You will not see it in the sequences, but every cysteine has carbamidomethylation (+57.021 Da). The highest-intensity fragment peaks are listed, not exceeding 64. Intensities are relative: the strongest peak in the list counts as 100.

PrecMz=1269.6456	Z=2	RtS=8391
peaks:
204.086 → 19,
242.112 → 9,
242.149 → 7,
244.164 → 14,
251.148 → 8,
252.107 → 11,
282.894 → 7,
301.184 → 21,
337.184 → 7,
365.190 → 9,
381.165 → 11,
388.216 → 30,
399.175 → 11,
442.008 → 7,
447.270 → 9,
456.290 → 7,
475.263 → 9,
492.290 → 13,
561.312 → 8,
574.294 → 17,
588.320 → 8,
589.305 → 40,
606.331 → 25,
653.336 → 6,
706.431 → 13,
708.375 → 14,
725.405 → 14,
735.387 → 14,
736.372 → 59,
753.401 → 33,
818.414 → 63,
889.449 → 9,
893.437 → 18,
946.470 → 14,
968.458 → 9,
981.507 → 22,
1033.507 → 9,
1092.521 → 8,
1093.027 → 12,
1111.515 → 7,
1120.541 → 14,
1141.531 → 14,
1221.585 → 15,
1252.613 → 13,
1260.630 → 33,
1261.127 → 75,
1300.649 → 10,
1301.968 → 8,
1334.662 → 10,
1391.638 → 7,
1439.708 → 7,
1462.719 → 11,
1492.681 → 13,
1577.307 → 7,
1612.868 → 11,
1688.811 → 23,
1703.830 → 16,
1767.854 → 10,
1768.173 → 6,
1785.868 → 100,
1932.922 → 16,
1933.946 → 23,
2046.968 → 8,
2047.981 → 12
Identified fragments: y2 = 244.164; y3 = 301.184; y4 = 388.216; y5 = 574.294; y7 = 818.414; y8 = 889.449; y9 = 946.470; y10 = 1033.507; y11 = 1120.541; y12 = 1221.585; y13 = 1334.662; y14 = 1462.719; y16 = 1688.811; y17 = 1785.868; y17^2 = 893.437; y18 = 1932.922; y19 = 2046.968; y20^2 = 1092.521; b2 = 242.149; b4 = 492.290; b5 = 606.331; b6 = 753.401; y17-18 = 1767.854; b4-17 = 475.263; b5-18 = 588.320; b5-17 = 589.305; b6-18 = 735.387; b6-17 = 736.372; b11-17 = 1300.649; b16-17 = 1703.830; a6 = 725.405; parent-18^2 = 1260.630; parent-17^2 = 1261.127; internal SGP = 242.112; internal LH = 251.148; internal HN = 252.107; internal LHN = 365.190; internal HNF = 399.175; y20^2 13C = 1093.027; y19 13C = 2047.981
Candidate: QLLHNFPPEQLTSSGAPFWSGPK (99%)
Explained intensity: 77% | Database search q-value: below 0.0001

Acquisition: The origin of the sample is Sparus aurata. Sample conditions: material: skin mucus; treatment: hypoxia. For digestion, trypsin was used. Spectra were acquired on Q Exactive.